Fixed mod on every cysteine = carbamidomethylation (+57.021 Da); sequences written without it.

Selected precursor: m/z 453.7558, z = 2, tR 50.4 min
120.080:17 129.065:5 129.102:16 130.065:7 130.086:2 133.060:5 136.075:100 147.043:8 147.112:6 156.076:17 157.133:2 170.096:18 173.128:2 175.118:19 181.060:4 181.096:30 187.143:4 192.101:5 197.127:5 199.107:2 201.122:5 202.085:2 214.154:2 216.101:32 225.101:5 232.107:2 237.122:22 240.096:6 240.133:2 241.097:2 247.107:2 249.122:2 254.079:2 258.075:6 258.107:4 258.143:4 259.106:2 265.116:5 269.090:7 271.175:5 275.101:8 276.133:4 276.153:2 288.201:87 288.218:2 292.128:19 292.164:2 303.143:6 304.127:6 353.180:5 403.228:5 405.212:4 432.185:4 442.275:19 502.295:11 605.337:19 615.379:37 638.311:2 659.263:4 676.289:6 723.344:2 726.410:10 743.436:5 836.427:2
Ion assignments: imm Y (136.075), y1 (175.118), y2-NH3 (271.175), b2-NH3 (275.101), y2 (288.201), b2 (292.128), y3 (403.228), b3 (405.212), y4 (502.295), y5 (615.379), y6-NH3 (726.410), y6 (743.436)
Suggested sequence: YQLVDIR, 99%
Mass error: -0.0 ppm; Matched intensity: 47%; Bond coverage: 6 of 6; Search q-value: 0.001; Protein match: Nucleoporin POM152 (POM152, P39685); Observed mass: 905.497 Da; Stretches of unproven order: none

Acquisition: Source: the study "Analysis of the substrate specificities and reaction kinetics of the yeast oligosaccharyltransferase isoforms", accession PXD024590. Organism of origin: Saccharomyces cerevisiae. The protein sample was treated with trypsin for digestion. Which instrument and fragmentation? Q Exactive and HCD.